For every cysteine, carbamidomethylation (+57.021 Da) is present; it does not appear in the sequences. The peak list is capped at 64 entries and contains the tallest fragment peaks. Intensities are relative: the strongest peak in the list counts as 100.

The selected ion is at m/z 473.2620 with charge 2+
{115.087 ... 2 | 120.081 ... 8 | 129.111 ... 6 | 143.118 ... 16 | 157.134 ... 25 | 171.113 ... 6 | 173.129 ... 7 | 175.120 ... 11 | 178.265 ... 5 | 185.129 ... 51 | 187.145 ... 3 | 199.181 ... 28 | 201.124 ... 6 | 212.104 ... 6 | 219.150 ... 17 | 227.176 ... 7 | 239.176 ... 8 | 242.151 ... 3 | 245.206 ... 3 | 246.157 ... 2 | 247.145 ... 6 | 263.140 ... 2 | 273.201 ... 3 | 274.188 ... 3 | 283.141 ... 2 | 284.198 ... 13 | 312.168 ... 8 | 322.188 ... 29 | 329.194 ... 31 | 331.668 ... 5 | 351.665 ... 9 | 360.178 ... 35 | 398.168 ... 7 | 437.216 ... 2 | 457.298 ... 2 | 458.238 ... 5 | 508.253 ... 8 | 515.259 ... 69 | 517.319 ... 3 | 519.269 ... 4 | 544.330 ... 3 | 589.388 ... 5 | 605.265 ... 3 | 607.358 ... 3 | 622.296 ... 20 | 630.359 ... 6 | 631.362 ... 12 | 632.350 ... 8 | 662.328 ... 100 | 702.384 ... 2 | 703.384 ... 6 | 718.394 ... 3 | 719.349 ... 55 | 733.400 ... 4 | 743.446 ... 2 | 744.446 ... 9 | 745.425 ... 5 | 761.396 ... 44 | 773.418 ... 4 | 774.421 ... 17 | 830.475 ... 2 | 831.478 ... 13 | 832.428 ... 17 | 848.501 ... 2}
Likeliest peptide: LAVFGEPGR [near certain, 99%]
Molecular formula: C43H68N12O12; Precursor error: +1.6 ppm; Share of listed intensity explained: 53%; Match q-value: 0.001; Protein match: Thiamine-phosphate pyrophosphorylase protein (thiEch, Q2K4F3); Location: 218-226; Species: Rhizobium etli; Neutral mass: 944.509 Da
Peak identities: imm(F) (120.081); int AV-CO (143.118); a2 (157.134); int AV (171.113); y1 (175.120); b2 (185.129); int VF-CO (219.150); int VF (247.145); b3 (284.198); y3-NH3 (312.168); y3 (329.194); y6(2+) (331.668); y4 (458.238); y5 (515.259); y6 (662.328); y7 (761.396); y8 (832.428)

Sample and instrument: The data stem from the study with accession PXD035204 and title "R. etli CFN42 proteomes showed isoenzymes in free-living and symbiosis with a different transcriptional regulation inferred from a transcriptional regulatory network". Organism: Rhizobium etli CFN 42. Sample details: strain: CFN42; material: free-living cells; setting: free-living culture; time: 6 h growth; medium: minimal medium with ammonium chloride and succinate. Proteolysis: trypsin. Instrument and fragmentation method: LTQ, HCD.